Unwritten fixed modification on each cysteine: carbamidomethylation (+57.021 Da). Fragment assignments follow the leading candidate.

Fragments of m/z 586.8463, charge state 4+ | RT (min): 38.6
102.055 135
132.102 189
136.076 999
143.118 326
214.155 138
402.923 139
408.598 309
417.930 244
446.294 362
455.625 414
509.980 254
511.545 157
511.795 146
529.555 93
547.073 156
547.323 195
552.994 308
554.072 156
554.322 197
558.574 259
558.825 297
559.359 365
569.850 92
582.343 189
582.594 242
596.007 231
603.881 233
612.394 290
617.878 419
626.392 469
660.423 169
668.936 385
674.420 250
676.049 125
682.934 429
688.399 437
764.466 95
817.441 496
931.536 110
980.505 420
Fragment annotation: 132.102 is y1+ +L, 559.359 is y5+, 688.399 is y6+ +E, 817.441 is y7+ +E, 980.505 is y8+ +Y, 569.850 is b11++, 626.392 is b12++ +L, 417.930 is b12+++, 682.934 is b13++ +I, 455.625 is b13+++, 764.466 is b14++ +Y, 509.980 is b14+++, 552.994 is b15+++ +E, 596.007 is b16+++ +E, 617.878 is b12-NH3++, 674.420 is b13-NH3++, 582.343 is p-H2O++++, 582.594 is p-NH3++++, 102.055 is imm E, 136.076 is imm Y
Leading candidate: ARRGGVKRISGLIYEETRAVL, highly likely
Mods: none
Elemental formula: C102H178N34O29
Theoretical neutral mass: 2343.3499 Da
Precursor mass error: +2.6 ppm
Cleavages seen: 7 of 20
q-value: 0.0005
Termini: one end was not made by the enzyme

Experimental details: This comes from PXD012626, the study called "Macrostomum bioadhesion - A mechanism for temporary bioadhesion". The sample analysed here came from Macrostomum lignano. Recorded for this sample: strain: DV1; material: tail tissue; extract: deglycosylated. Enzyme used for proteolysis: Lys-N. Acquired on Q Exactive with HCD.